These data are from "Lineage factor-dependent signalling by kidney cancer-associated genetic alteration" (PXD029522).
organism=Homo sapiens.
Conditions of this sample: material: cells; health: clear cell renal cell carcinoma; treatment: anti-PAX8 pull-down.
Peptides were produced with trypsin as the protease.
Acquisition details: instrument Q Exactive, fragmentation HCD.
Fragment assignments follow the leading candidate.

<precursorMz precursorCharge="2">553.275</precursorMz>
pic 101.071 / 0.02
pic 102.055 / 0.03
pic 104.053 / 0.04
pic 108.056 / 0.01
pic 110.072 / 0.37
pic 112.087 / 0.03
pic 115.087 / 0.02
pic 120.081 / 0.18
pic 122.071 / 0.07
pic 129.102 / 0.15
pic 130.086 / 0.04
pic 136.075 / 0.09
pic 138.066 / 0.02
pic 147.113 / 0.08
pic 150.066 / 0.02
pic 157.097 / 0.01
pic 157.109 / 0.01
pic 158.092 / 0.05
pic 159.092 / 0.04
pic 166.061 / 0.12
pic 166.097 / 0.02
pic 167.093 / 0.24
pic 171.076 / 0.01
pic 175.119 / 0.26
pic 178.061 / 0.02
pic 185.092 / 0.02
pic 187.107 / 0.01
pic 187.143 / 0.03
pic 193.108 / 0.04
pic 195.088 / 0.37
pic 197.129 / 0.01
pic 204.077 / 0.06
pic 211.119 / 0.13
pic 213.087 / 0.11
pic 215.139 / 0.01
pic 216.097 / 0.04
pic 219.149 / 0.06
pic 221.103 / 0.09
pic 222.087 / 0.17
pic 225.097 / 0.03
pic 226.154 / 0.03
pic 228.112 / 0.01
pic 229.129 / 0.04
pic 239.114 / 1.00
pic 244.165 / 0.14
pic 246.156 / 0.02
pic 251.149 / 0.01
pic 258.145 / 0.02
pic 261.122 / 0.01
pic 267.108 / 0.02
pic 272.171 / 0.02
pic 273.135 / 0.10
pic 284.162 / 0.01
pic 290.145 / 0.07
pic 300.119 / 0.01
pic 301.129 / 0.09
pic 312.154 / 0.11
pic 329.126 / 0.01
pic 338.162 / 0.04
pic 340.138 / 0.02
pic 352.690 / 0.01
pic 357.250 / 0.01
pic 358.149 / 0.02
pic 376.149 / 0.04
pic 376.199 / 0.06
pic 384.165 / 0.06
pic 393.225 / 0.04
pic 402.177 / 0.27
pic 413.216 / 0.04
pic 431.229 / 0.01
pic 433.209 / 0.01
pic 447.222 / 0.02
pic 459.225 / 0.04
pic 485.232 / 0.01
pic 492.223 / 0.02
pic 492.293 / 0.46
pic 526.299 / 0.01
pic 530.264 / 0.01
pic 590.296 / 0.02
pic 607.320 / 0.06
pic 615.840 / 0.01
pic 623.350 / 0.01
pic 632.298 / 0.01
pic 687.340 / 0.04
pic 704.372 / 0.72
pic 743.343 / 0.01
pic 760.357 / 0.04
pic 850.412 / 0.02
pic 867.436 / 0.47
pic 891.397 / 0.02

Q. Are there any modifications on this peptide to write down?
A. No modifications to list.

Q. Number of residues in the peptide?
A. Residues: 9.

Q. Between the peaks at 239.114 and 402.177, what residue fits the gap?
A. Observed 163.063, residue mass 163.063, matched to tyrosine (Y).

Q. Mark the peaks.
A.
- y1 +R, 175.119
- y2 +A, 246.156
- y3 +F, 393.225
- y4 +V, 492.293
- y5 +D, 607.320
- y6 +P, 704.372
- y6^2, 352.690
- y7 +Y, 867.436
- b2 +TH, 239.114
- b3 +Y, 402.177
- y1-18, 157.109
- y1-17, 158.092
- y2-17, 229.129
- y3-17, 376.199
- y5-17, 590.296
- y6-17, 687.340
- y7-17, 850.412
- b2-18, 221.103
- b3-18, 384.165
- a2, 211.119
- internal PD-28, 185.092
- internal PD, 213.087
- internal YP, 261.122
- internal HY-28, 273.135
- internal HY, 301.129
- internal PDV, 312.154
- internal YPD, 376.149
- internal DVFA, 433.209
- internal PDVF, 459.225
- internal PDVFA, 530.264
- immonium H, 110.072
- immonium R-17, 112.087
- immonium F, 120.081
- immonium Y, 136.075

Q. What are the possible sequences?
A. THYPDVFAR
Confidence in the match: 0.99
Alternatives: none

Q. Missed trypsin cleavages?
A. No missed cleavages.

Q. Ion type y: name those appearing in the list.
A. y1, y2, y3, y4, y5, y6 and y7.